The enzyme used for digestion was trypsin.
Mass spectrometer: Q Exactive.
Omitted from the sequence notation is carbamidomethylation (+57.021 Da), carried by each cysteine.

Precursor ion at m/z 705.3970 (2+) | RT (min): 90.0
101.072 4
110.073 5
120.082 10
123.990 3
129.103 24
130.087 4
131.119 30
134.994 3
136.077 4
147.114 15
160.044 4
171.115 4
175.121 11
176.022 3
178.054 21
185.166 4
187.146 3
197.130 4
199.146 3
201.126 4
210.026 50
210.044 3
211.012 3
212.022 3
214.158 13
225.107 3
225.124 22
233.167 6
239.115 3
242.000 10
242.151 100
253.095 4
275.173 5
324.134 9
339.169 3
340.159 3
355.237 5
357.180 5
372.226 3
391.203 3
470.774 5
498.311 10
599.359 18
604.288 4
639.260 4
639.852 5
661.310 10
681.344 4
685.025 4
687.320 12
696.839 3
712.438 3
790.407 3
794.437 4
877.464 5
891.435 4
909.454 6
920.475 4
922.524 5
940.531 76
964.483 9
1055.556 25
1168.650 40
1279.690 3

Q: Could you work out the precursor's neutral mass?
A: M = (m/z − 1.00728) × 2 = 1408.779 Da.

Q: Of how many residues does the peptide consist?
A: Number of residues: 12.

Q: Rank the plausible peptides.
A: IQIDPMITHTLK
Confidence: 0.99

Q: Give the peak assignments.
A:
147.11	y1
498.31	y4
599.36	y5
712.44	y6
940.53	y8
470.77	y8^2+
1055.56	y9
1168.65	y10
242.15	b2
355.24	b3
129.10	y1-18
130.09	y1-17
922.52	y8-18
1279.69	y11-17
639.85	y11-18^2+
225.12	b2-17
681.34	b6-17
214.16	a2
239.12	internal-TH
357.18	internal-QID
101.07	Q immonium
110.07	H immonium